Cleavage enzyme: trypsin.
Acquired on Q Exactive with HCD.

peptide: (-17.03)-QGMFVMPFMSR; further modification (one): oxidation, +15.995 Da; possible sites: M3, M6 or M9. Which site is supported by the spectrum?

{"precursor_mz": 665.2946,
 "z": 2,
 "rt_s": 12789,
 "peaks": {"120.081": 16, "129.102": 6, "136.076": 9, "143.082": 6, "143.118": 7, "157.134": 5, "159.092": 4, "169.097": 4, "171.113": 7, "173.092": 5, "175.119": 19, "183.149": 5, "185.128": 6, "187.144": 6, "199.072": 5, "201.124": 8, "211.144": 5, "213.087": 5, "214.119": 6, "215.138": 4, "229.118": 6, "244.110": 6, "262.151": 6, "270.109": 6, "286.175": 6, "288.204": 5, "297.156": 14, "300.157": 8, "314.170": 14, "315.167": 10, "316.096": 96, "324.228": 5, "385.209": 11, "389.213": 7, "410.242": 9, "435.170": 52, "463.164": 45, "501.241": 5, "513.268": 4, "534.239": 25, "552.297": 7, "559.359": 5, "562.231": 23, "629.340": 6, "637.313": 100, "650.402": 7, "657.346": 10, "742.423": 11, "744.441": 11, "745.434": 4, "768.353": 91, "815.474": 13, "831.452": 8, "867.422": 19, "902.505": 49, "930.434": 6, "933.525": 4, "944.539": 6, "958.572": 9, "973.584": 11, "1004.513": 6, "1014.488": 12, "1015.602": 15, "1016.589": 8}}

Judged by b3 at 316.096, b4 at 463.164 and y6 at 768.353, the fit is to M3 and not to M6. A modification at M3 accounts for b3 at 316.096, y5 at 637.313 and y6 at 768.353, whereas one at M9 does not. The modification is placed on M3, which gives (-17.03)-QGM(+15.99)FVMPFMSR.

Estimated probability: 99%
Ions assigned:
y1	175.12
y2	262.15
y5	637.31
y6	768.35
y7	867.42
y8	1014.49
b3	316.10
b4	463.16
b5	562.23
a4	435.17
a5	534.24
Imm-F	120.08
Apparently also in the isolation window: AAATISANASAIIR, 2+, precursor 665.38. Ions: b2 143.08, b3 214.12, y2 288.20, b4 315.17, y5 559.36, y7 744.44, y8 815.47, y9 902.51